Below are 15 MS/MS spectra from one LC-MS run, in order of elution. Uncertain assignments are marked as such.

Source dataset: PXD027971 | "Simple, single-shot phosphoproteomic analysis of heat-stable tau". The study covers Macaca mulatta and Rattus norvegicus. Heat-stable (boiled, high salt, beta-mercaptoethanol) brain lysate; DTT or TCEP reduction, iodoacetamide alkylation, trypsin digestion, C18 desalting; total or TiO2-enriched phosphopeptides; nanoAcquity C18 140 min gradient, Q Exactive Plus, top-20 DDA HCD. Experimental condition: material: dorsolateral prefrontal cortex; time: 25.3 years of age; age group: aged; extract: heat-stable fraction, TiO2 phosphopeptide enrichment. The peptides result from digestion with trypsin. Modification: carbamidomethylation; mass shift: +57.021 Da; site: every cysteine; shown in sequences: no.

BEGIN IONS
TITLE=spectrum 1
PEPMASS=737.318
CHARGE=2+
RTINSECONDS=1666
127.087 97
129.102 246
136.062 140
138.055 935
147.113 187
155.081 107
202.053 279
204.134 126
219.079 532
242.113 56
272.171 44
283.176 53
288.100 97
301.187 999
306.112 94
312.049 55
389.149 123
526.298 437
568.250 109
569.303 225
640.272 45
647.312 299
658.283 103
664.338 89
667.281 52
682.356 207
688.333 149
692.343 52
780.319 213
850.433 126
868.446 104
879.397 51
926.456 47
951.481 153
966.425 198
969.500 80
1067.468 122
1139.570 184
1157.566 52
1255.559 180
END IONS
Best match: AM(+15.99)STTSVSS(+79.97)PQPGK (0.75) / AM(+15.99)STTSVS(+79.97)SPQPGK (0.25)
The fragments leave the site open.
Measured neutral mass: 1472.621 Da
Labelled peaks under the best match:
m/z 147.113: y1
m/z 204.134: y2
m/z 301.187: y3
m/z 526.298: y5
m/z 780.319: y7
m/z 879.397: y8
m/z 966.425: y9
m/z 1067.468: y10
m/z 1255.559: y12
m/z 219.079: b2
m/z 306.112: b3
m/z 129.102: y1-18
m/z 283.176: y3-18
m/z 682.356: y7-98
m/z 868.446: y9-98
m/z 969.500: y10-98
m/z 155.081: b2-64
m/z 242.113: b3-64
m/z 288.100: b3-18
m/z 389.149: b4-18
m/z 688.333: precursor-98^2

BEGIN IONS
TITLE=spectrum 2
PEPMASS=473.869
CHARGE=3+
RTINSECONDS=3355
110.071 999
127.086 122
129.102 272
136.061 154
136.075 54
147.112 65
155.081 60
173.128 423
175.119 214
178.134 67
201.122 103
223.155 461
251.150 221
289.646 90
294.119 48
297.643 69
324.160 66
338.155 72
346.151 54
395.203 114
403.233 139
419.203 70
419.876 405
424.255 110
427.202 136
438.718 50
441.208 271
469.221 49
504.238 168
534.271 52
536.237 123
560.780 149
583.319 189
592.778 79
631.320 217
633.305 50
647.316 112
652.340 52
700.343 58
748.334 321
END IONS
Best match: HIM(+15.99)SHS(+79.97)PMVER (0.80) / HIMSHS(+79.97)PM(+15.99)VER (0.20)
The fragments leave the site open.
Measured neutral mass: 1418.585 Da
Labelled peaks under the best match:
m/z 175.119: y1
m/z 403.233: y3
m/z 534.271: y4
m/z 631.320: y5
m/z 251.150: b2
m/z 700.343: y6-98
m/z 419.203: y7-98^2
m/z 536.237: y9-98^2
m/z 592.778: y10-98^2
m/z 346.151: b6-98^2
m/z 223.155: a2
m/z 441.208: precursor-98^3
m/z 110.071: imm(H)

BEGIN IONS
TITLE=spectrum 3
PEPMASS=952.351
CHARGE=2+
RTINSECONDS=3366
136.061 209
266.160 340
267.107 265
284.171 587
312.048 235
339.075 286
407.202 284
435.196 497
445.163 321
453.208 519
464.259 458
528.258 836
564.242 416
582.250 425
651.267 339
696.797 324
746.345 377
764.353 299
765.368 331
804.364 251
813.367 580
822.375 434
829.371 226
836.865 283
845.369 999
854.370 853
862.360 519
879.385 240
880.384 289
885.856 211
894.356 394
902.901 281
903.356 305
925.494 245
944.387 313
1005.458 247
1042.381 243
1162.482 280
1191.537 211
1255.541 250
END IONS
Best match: ESVHES(+79.97)IDTMS(+79.97)PM(+15.99)HK (0.90) / ESVHES(+79.97)IDT(+79.97)MSPM(+15.99)HK (0.10)
The fragments leave the site open.
Monoisotopic mass: 1902.6930 Da | Measured neutral mass: 1902.687 Da
Labelled peaks under the best match:
m/z 284.171: y2
m/z 528.258: y4
m/z 453.208: b4
m/z 582.250: b5
m/z 266.160: y2-18
m/z 464.259: y4-64
m/z 829.371: y7-98
m/z 944.387: y8-98
m/z 435.196: b4-18
m/z 564.242: b5-18
m/z 651.267: b6-98
m/z 764.353: b7-98
m/z 879.385: b8-98
m/z 903.356: precursor-98^2

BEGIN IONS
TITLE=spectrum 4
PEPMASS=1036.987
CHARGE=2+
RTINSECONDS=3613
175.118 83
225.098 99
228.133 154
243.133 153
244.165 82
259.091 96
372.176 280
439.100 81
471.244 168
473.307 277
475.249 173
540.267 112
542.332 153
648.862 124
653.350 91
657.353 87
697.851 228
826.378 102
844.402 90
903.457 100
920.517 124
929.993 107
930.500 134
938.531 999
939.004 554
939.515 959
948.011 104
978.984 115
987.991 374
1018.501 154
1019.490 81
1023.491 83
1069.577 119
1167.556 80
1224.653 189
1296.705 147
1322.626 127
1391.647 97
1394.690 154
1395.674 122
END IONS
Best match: IEEVLS(+79.97)PEGSPSKS(+79.97)PTKK (0.80) / IEEVLS(+79.97)PEGSPS(+79.97)KSPTKK (0.05)
The fragments leave the site open.
Measured neutral mass: 2071.959 Da
Labelled peaks under the best match:
m/z 473.307: y4
m/z 1322.626: y12
m/z 243.133: b2
m/z 372.176: b3
m/z 471.244: b4
m/z 542.332: y5-98
m/z 1224.653: y12-98
m/z 1391.647: y13-98
m/z 653.350: b6-98
m/z 1023.491: b10-98
m/z 987.991: precursor-98^2

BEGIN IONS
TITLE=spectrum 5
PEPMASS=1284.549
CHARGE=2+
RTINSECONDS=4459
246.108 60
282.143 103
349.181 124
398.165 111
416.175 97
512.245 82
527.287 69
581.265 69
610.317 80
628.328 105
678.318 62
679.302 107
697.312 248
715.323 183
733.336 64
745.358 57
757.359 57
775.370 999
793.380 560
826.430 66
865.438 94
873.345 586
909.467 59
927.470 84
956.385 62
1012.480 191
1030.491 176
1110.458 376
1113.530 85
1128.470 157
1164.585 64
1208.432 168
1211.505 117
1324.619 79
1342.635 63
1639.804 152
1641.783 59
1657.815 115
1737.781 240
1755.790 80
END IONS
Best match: SGTSTPTTPGSTAIT(+79.97)PGTPPS(+79.97)YSSR (0.55) / SGTST(+79.97)PTTPGSTAITPGTPPS(+79.97)YSSR (0.10) / SGTSTPTT(+79.97)PGSTAITPGTPPS(+79.97)YSSR (0.05)
The fragments leave the site open.
Measured neutral mass: 2567.083 Da
Labelled peaks under the best match:
m/z 349.181: y3
m/z 512.245: y4
m/z 873.345: y7
m/z 1128.470: y10
m/z 246.108: b3
m/z 733.336: b8
m/z 581.265: y5-98
m/z 678.318: y6-98
m/z 775.370: y7-98
m/z 956.385: y8-18
m/z 1030.491: y10-98
m/z 1110.458: y10-18
m/z 1211.505: y11-98
m/z 1737.781: y17-98
m/z 416.175: b5-18
m/z 715.323: b8-18
m/z 1342.635: b15-98

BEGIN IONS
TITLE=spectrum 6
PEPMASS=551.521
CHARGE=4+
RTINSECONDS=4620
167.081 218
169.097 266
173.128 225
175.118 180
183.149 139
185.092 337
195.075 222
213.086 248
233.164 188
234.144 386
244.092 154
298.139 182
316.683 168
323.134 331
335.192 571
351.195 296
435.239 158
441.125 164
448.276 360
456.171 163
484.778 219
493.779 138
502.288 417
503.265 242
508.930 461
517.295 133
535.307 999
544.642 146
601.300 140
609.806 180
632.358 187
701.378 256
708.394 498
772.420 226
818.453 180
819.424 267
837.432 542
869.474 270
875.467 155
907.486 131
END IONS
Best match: ETQDPLKLHSSPAS(+79.97)PSLTSK (0.90)
Monoisotopic mass: 2202.0569 Da | Measured neutral mass: 2202.055 Da
Labelled peaks:
m/z 234.144: y2
m/z 335.192: y3
m/z 448.276: y4
m/z 535.307: y5
m/z 632.358: y6
m/z 316.683: y6^2
m/z 517.295: y5-18
m/z 701.378: y7-98
m/z 351.195: y7-98^2
m/z 772.420: y8-98
m/z 869.474: y9-98
m/z 435.239: y9-98^2
m/z 213.086: b2-18
m/z 456.171: b4-18
m/z 907.486: b8-18
m/z 609.806: b11-18^2
m/z 167.081: int. SP-18
m/z 169.097: int. PA
m/z 185.092: int. SP
m/z 244.092: int. QD

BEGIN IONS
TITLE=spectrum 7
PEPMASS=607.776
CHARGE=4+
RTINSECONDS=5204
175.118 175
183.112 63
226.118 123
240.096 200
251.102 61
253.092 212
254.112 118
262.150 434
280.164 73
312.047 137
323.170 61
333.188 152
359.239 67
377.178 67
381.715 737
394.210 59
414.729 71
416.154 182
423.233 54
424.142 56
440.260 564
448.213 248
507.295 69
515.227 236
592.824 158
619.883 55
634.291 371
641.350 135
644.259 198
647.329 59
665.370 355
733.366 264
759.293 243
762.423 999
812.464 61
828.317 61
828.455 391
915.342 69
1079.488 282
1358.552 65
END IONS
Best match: HDYVEDSSEGGLS(+79.97)PLPPQPPAR (0.55) / HDYVEDSS(+79.97)EGGLSPLPPQPPAR (0.20) / HDYVEDS(+79.97)SEGGLSPLPPQPPAR (0.15)
The fragments leave the site open.
Measured neutral mass: 2427.075 Da
Labelled peaks under the best match:
m/z 175.118: y1
m/z 440.260: y4
m/z 665.370: y6
m/z 333.188: y6^2
m/z 762.423: y7
m/z 381.715: y7^2
m/z 253.092: b2
m/z 416.154: b3
m/z 515.227: b4
m/z 644.259: b5
m/z 759.293: b6
m/z 423.233: y4-17
m/z 1079.488: y20-18^2
m/z 828.317: b7-18
m/z 915.342: b8-18
m/z 1358.552: b13-98
m/z 226.118: int. PQ
m/z 323.170: int. PPQ
m/z 394.210: int. QPPA

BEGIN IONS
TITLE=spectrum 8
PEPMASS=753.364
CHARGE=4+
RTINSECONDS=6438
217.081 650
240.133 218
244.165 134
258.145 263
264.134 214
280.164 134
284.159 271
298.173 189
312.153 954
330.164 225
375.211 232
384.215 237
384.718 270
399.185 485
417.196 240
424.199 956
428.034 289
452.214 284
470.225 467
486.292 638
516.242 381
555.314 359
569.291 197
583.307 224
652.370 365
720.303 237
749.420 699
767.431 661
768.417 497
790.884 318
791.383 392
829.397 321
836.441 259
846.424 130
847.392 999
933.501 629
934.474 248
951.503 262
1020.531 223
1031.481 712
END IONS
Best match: DTISAVSGGKLS(+79.97)PSKSPSLSPSPPS(+79.97)PLEK (0.45) / DTISAVSGGKLSPSKS(+79.97)PSLSPSPPS(+79.97)PLEK (0.20) / DTISAVSGGKLSPSKSPS(+79.97)LSPSPPS(+79.97)PLEK (0.10) / DTISAVSGGKLSPS(+79.97)KSPSLSPSPPS(+79.97)PLEK (0.05)
The fragments leave the site open.
Measured neutral mass: 3009.427 Da
Labelled peaks under the best match:
m/z 486.292: y4
m/z 847.392: y7
m/z 424.199: y7^2
m/z 1031.481: y9
m/z 516.242: y9^2
m/z 217.081: b2
m/z 330.164: b3
m/z 417.196: b4
m/z 258.145: y2-18
m/z 555.314: y5-98
m/z 652.370: y6-98
m/z 749.420: y7-98
m/z 375.211: y7-98^2
m/z 836.441: y8-98
m/z 933.501: y9-98
m/z 1020.531: y10-98
m/z 312.153: b3-18
m/z 399.185: b4-18
m/z 470.225: b5-18
m/z 569.291: b6-18
m/z 280.164: int. PSL-18
m/z 298.173: int. PSL

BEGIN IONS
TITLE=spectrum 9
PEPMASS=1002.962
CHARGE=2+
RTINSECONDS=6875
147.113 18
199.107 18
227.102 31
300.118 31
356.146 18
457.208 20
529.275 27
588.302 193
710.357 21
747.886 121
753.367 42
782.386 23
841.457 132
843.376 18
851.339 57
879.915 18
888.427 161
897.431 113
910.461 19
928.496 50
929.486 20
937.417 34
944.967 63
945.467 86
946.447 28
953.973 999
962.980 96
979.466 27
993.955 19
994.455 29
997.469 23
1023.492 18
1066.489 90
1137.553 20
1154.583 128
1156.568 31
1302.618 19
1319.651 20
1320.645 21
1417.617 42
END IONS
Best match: SGQAS(+79.97)PSRPESPRPPFDL (0.98)
Monoisotopic mass: 2003.9102 Da | Measured neutral mass: 2003.909 Da
Labelled peaks:
m/z 588.302: y5
m/z 841.457: y7
m/z 928.496: y8
m/z 529.275: y9^2
m/z 1154.583: y10
m/z 747.886: y13^2
m/z 851.339: b8
m/z 1417.617: b13
m/z 879.915: b16^2
m/z 937.417: b17^2
m/z 1137.553: y10-17
m/z 782.386: y14-98^2
m/z 753.367: b8-98
m/z 979.466: b10-98
m/z 1066.489: b11-98
m/z 1319.651: b13-98
m/z 888.427: b17-98^2
m/z 953.973: precursor-98^2
m/z 993.955: precursor-18^2
m/z 994.455: precursor-17^2
m/z 199.107: int. PE-28
m/z 227.102: int. PE
m/z 457.208: int. PPFD
m/z 710.357: int. PRPPFD
m/z 1320.645: b13-98+i

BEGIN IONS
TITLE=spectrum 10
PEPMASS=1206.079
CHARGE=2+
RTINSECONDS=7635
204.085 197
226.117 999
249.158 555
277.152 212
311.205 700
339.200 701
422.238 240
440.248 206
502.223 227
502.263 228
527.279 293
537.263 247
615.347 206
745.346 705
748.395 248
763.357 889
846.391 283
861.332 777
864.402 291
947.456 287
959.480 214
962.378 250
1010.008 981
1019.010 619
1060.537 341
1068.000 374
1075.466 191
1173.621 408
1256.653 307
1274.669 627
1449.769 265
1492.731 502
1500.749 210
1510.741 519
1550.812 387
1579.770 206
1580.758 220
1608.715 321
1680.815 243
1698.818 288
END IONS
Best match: YLPGAITSPGEHILTPESSFS(+79.97)K (0.45) / YLPGAITSPGEHILTPESS(+79.97)FSK (0.25) / YLPGAITSPGEHILTPES(+79.97)SFSK (0.20)
The fragments leave the site open.
Measured neutral mass: 2410.143 Da
Labelled peaks under the best match:
m/z 861.332: y7
m/z 962.378: y8
m/z 1075.466: y9
m/z 1608.715: y14
m/z 1068.000: y20^2
m/z 277.152: b2
m/z 502.263: b5
m/z 615.347: b6
m/z 1449.769: b14
m/z 1550.812: b15
m/z 537.263: y5-98
m/z 763.357: y7-98
m/z 864.402: y8-98
m/z 1510.741: y14-98
m/z 1698.818: y16-98
m/z 1019.010: y20-98^2
m/z 249.158: a2
m/z 226.117: int. PGA
m/z 339.200: int. LPGA
m/z 440.248: int. PGAIT
m/z 527.279: int. PGAITS

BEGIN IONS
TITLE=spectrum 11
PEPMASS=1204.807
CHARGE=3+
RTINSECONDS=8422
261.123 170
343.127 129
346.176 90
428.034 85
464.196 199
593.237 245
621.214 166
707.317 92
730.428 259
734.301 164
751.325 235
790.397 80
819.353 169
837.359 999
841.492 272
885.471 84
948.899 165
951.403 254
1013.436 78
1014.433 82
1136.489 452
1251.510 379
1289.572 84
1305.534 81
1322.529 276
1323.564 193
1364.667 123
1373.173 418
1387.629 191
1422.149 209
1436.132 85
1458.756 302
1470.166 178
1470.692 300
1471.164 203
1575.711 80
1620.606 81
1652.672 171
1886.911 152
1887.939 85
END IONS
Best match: GQPYATEWSDDESGNPFGGS(+79.97)EANGGANPFEDDSK (0.40) / GQPYATEWS(+79.97)DDESGNPFGGSEANGGANPFEDDSK (0.05) / GQPYAT(+79.97)EWSDDESGNPFGGSEANGGANPFEDDSK (0.05)
The fragments leave the site open.
Measured neutral mass: 3611.399 Da
Labelled peaks under the best match:
m/z 464.196: y4
m/z 593.237: y5
m/z 837.359: y7
m/z 951.403: y8
m/z 1136.489: y11
m/z 819.353: y7-18
m/z 1620.606: b15-17

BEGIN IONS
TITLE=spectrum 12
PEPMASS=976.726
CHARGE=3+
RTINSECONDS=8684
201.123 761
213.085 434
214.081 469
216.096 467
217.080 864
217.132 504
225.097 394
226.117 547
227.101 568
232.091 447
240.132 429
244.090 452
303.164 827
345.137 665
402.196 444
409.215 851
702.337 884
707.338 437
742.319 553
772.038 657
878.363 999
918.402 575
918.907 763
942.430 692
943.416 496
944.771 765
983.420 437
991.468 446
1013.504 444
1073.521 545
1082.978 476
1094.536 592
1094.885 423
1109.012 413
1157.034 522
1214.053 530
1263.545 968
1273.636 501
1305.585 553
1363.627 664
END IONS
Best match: SEQSSM(+15.99)SIEFGQES(+79.97)PEHSLAM(+15.99)DFSR (0.90)
Monoisotopic mass: 2927.1627 Da | Measured neutral mass: 2927.156 Da
Labelled peaks:
m/z 409.215: y3
m/z 742.319: y6
m/z 942.430: y8
m/z 1305.585: y11
m/z 217.080: b2
m/z 345.137: b3
m/z 918.402: y16-98^2
m/z 1082.978: y19-98^2
m/z 1263.545: b12-64
m/z 918.907: y16-98^2+i

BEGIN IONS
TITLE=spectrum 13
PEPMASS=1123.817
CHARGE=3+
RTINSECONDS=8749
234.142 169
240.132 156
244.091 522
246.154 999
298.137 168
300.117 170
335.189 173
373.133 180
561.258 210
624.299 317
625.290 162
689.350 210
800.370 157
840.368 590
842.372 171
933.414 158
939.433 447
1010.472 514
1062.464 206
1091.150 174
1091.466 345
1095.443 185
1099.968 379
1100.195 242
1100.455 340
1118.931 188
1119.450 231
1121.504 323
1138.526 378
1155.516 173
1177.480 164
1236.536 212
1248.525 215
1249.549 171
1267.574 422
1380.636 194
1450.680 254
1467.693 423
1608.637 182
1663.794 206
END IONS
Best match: DQEPTTDM(+15.99)SKQDS(+79.97)FPVSLEQAVTDSAMTSK (0.25) / DQEPTTDM(+15.99)S(+79.97)KQDSFPVSLEQAVTDSAMTSK (0.25) / DQEPT(+79.97)TDM(+15.99)SKQDSFPVSLEQAVTDSAMTSK (0.20) / DQEPTT(+79.97)DM(+15.99)SKQDSFPVSLEQAVTDSAMTSK (0.15)
The fragments leave the site open.
Measured neutral mass: 3368.429 Da
Labelled peaks under the best match:
m/z 234.142: y2
m/z 335.189: y3
m/z 624.299: y6
m/z 840.368: y8
m/z 939.433: y9
m/z 1010.472: y10
m/z 1138.526: y11
m/z 1267.574: y12
m/z 1380.636: y13
m/z 1467.693: y14
m/z 1663.794: y16
m/z 244.091: b2
m/z 373.133: b3
m/z 1121.504: y11-17
m/z 561.258: y11-17^2
m/z 1249.549: y12-18
m/z 625.290: y12-18^2
m/z 1450.680: y14-17
m/z 1608.637: b14-98
m/z 1091.150: precursor-98^3

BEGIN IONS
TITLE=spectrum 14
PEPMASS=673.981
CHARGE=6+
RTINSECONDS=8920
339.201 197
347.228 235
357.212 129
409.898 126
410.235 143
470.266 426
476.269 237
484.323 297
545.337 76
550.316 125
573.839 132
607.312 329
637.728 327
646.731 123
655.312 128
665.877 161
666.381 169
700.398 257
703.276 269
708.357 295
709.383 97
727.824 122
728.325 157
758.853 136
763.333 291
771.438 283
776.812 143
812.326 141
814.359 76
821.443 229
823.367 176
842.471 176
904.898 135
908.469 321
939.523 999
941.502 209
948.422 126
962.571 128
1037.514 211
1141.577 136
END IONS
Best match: EKVAKPDLVHQEAVDKEESYES(+79.97)SGEHESLTMESLK (0.50) / EKVAKPDLVHQEAVDKEESYESS(+79.97)GEHESLTMESLK (0.40)
The fragments leave the site open.
Measured neutral mass: 4037.842 Da
Labelled peaks under the best match:
m/z 347.228: y3
m/z 476.269: y4
m/z 607.312: y5
m/z 708.357: y6
m/z 821.443: y7
m/z 908.469: y8
m/z 1037.514: y9
m/z 357.212: b3
m/z 758.853: y14-98^2
m/z 823.367: y15-98^2
m/z 904.898: y16-98^2
m/z 948.422: y17-98^2
m/z 339.201: b3-18
m/z 410.235: b4-18
m/z 962.571: b9-18
m/z 550.316: b10-18^2

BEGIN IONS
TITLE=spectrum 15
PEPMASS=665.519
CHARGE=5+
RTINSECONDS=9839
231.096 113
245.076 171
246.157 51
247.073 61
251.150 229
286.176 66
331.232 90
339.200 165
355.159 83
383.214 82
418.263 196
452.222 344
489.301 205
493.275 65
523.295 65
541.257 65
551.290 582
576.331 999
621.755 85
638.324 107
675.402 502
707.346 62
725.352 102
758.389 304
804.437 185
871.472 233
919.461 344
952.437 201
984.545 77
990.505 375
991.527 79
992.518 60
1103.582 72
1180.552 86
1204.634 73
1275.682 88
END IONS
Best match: HLSNVSSTGSIDMVDS(+79.97)PQLATLADEVSASLAK (0.35) / HLSNVSST(+79.97)GSIDMVDSPQLATLADEVSASLAK (0.25) / HLSNVSSTGS(+79.97)IDMVDSPQLATLADEVSASLAK (0.25) / HLSNVSS(+79.97)TGSIDMVDSPQLATLADEVSASLAK (0.10)
The fragments leave the site open.
Measured neutral mass: 3322.559 Da
Labelled peaks under the best match:
m/z 331.232: y3
m/z 418.263: y4
m/z 489.301: y5
m/z 576.331: y6
m/z 675.402: y7
m/z 804.437: y8
m/z 919.461: y9
m/z 990.505: y10
m/z 1103.582: y11
m/z 1204.634: y12
m/z 1275.682: y13
m/z 251.150: b2
m/z 452.222: b4
m/z 551.290: b5
m/z 638.324: b6
m/z 725.352: b7
m/z 707.346: b7-18
m/z 952.437: b10-18
m/z 1180.552: b12-18
m/z 523.295: a5
m/z 245.076: int. DE
m/z 247.073: int. DM
m/z 286.176: int. LAT
m/z 339.200: int. PQL